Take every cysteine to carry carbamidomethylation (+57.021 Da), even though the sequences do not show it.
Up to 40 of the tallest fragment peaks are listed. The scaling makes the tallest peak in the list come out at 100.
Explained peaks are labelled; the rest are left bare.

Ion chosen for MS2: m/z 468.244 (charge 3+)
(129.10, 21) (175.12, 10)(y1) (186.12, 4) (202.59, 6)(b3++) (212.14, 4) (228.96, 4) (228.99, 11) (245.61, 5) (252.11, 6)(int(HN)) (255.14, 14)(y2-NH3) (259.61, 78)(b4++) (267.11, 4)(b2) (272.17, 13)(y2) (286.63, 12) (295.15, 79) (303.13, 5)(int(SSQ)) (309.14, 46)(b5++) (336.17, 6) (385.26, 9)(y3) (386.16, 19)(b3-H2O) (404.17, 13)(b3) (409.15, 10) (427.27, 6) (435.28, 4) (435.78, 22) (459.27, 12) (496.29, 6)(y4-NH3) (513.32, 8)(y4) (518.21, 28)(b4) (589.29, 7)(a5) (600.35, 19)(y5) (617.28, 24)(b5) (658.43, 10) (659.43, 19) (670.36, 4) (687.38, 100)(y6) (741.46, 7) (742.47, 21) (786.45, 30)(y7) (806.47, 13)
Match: HEHNVVSSQIPR
Certainty: firm
Next best: none found
Modified residues: none; Molecular formula: C59H95N21O19; Cleavages seen: 10 of 11; Observed mass: 1401.710 Da; Order not shown by the fragments: H1-E2

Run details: Experimental condition: organism: Metallosphaera javensis; material: whole cells; treatment: none (host monoculture). The digest was prepared with trypsin. Mass spectrometer Orbitrap Exploris 480, fragmentation HCD.